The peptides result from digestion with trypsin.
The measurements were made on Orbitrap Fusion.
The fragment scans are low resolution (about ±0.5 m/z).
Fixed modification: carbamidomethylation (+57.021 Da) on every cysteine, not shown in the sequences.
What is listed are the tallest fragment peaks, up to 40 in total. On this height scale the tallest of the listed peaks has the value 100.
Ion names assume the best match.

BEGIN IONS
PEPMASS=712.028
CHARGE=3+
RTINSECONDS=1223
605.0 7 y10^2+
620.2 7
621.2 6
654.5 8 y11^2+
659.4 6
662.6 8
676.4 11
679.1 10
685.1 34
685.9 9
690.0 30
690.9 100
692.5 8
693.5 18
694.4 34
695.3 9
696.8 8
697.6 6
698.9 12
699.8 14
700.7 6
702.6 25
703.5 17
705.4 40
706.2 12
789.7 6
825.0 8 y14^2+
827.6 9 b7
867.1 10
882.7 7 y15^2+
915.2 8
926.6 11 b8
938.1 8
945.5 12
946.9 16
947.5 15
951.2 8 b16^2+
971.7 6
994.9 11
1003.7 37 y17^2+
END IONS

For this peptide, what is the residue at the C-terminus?
That is lysine (K).

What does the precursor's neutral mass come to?
2133.062 Da. Working: subtract the proton mass 1.00728 from the m/z, then multiply by 3.

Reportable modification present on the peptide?
Yes. Modification entry: oxidation on M9.

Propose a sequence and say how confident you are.
  KLEDDILVM[+15.9949]DDQNNKLSK, probability 0.99

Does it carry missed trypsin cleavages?
The count is 2, after K1 and K15.

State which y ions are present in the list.
y10, y11, y14, y15 and y17.

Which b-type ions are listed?
b7, b8 and b16.

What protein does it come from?
Myosin-11 (MYH11, A0A5F5PQB1), residues 989 to 1006.